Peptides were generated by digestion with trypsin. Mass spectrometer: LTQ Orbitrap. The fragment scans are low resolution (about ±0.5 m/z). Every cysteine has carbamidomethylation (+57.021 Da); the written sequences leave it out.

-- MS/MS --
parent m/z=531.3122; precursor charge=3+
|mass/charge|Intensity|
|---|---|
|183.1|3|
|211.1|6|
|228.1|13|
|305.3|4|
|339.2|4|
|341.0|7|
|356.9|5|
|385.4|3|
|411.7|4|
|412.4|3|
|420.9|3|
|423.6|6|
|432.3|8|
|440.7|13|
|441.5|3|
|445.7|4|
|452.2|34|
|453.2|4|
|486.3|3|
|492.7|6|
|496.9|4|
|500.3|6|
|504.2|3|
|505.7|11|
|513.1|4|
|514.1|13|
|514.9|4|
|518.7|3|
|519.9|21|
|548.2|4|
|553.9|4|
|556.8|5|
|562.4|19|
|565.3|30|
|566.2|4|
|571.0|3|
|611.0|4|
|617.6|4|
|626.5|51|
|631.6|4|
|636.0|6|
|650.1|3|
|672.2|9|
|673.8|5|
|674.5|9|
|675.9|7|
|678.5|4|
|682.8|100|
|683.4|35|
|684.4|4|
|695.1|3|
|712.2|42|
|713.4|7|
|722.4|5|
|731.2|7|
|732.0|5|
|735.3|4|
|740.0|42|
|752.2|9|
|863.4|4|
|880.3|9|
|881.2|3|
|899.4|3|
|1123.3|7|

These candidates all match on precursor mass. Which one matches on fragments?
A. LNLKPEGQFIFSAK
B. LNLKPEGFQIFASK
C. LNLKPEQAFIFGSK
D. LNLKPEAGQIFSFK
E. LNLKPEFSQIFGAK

Choice A (LNLKPEGQFIFSAK). Matched ions (b and y): 19 for A, 17 for B, 12 for C, 13 for D and 10 for E.

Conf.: confident, 99%
Peak identities: {"b2": 228.1, "b3": 341.0, "b8++": 440.7, "y4": 452.2, "y4 13C": 453.2, "b9++ or y9++": 514.1, "y10++": 562.4, "y5": 565.3, "y11++": 626.5, "y12++": 682.8, "y6": 712.2, "y6 13C": 713.4, "y13++": 740.0, "b7": 752.2, "b8": 880.3, "b8 13C": 881.2, "y10": 1123.3}